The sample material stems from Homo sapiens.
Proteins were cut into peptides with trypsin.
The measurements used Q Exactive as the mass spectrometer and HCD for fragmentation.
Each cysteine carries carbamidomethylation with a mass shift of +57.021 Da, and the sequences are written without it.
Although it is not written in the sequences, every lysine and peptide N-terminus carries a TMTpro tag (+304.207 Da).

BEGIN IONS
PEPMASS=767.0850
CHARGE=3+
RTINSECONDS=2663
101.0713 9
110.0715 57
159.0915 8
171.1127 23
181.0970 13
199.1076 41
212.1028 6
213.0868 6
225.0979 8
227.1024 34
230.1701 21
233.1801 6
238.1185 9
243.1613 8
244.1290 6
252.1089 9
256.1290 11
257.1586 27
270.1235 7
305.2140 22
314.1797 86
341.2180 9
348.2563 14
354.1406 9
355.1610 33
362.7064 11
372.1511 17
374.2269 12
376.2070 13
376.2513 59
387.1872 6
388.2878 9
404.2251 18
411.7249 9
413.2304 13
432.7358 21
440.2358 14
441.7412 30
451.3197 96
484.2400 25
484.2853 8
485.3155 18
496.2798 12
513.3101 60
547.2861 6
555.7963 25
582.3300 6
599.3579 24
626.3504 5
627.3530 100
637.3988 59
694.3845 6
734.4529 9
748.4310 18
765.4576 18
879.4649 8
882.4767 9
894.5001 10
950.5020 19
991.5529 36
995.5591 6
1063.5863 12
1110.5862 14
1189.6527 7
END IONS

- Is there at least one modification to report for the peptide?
  Negative.

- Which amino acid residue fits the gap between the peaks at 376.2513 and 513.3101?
  The residue mass of histidine (H) is 137.0589, which matches the gap of 137.0588.

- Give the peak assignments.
  101.0713: imm(Q), 110.0715: imm(H), 159.0915: imm(W), 171.1127: internal GI, 181.0970: internal PT-H2O, 199.1076: internal PT, 212.1028: internal NP, 213.0868: internal DP, 227.1024: internal PE, 238.1185: internal PTG-H2O, 252.1089: internal HN, 256.1290: internal PTG, 257.1586: b2++, 305.2140: cleaved tag, 314.1797: b3++, 348.2563: a1, 355.1610: internal PEQ, 362.7064: b4++, 376.2513: b1, 387.1872: internal TGID, 404.2251: b5-H2O++, 413.2304: b5++, 432.7358: b6-H2O++, 441.7412: b6++, 451.3197: y1, 484.2400: internal PTGID, 485.3155: a2, 496.2798: y5++, 513.3101: b2, 547.2861: b8-NH3++, 555.7963: b8++, 599.3579: a3, 627.3530: b3, 637.3988: y2, 748.4310: y3-NH3, 765.4576: y3, 882.4767: b6, 894.5001: y4, 991.5529: y5, 995.5591: b7, 1110.5862: b8, 1189.6527: y7

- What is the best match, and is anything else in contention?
  AHNPTGIDPTPEQWK (prob. 99%)

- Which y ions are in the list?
  y1, y2, y3, y4, y5 and y7.

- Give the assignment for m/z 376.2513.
  Ion: b1. m/z: 376.2513. Corresponds to the first residue (A), charge 1+.